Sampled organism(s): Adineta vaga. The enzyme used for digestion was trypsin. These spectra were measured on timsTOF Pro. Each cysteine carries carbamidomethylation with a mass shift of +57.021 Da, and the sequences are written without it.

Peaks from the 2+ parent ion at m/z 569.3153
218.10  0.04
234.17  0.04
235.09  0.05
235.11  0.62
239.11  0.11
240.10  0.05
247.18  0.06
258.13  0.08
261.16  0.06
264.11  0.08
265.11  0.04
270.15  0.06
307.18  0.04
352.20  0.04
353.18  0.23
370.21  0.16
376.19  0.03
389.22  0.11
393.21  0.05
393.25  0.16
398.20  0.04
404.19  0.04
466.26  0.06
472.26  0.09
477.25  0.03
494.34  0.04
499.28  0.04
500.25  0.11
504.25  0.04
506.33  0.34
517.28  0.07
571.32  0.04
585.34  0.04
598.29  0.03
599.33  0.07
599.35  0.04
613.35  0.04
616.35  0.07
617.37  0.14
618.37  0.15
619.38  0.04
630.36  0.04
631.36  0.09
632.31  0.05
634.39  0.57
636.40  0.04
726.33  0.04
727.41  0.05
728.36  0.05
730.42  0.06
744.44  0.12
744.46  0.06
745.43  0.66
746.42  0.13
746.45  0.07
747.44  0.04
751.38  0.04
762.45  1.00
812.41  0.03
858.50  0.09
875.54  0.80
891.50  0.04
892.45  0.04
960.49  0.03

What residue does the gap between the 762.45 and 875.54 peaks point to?
For a gap of 113.09, the match is leucine or isoleucine (L/I), with residue mass 113.08.

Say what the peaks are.
| m/z | ion |
|---|---|
| 393.25 | y3 +FVK |
| 506.33 | y4 +L |
| 634.39 | y5 +Q |
| 762.45 | y6 +Q |
| 875.54 | y7 +I |
| 376.19 | b3 +DFI |
| 504.25 | b4 +Q |
| 632.31 | b5 +Q |
| 892.45 | b7 +LF |
| 617.37 | y5-NH3 |
| 745.43 | y6-NH3 |
| 858.50 | y7-NH3 |
| 728.36 | b6-NH3 |
| 235.11 | a2 |
| 261.16 | internal FI |
| 370.21 | internal IQQ |
| 389.22 | internal FIQ |
| 517.28 | internal FIQQ |

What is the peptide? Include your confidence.
DFIQQLFVK (90%)

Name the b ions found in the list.
b3, b4, b5 and b7.